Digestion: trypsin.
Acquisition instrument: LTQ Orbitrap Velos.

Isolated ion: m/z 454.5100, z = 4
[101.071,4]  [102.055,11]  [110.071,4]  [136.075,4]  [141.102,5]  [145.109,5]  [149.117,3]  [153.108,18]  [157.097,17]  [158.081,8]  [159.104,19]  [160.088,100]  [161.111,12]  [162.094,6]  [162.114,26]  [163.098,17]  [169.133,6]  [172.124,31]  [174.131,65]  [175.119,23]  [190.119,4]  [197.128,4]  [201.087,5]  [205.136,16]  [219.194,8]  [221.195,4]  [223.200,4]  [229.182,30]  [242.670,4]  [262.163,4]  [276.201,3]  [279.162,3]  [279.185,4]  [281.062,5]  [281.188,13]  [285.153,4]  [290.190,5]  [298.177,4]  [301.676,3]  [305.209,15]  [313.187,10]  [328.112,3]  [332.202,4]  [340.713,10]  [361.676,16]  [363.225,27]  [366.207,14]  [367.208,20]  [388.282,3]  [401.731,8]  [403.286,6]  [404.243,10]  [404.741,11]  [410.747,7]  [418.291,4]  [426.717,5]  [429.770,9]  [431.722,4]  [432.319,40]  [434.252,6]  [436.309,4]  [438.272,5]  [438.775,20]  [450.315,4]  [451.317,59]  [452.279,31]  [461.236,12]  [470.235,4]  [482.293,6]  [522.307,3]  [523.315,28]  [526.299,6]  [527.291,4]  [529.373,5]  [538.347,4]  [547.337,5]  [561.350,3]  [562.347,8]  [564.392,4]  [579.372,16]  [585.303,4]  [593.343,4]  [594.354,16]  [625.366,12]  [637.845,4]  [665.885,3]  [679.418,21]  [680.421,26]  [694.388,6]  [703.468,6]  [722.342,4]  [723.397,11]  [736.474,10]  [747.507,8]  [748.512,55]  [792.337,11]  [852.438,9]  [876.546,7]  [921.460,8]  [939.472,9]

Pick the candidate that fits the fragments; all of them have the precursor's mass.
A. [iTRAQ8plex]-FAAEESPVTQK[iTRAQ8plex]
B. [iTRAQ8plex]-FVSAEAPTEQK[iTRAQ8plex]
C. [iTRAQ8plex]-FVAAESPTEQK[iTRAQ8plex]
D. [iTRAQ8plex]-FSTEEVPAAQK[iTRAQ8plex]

A, that is, [iTRAQ8plex]-FAAEESPVTQK[iTRAQ8plex]. b and y ions matched to peaks: 14 for A, 4 for B, 4 for C and 4 for D.

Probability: 0.99
Peaks accounted for:
immonium Q 101.071
immonium E 102.055
y2++ 290.190
int PVT 298.177
cleaved tag 305.209
y3-NH3++ 332.202
y3++ 340.713
y5-H2O++ 429.770
y5++ 438.775
y1 451.317
b1 452.279
y6++ 482.293
b2 523.315
y2-NH3 562.347
y2 579.372
b3 594.354
y9-H2O++ 637.845
y3 680.421
b4 723.397
b5 852.438
y5 876.546
b6-H2O 921.460
b6 939.472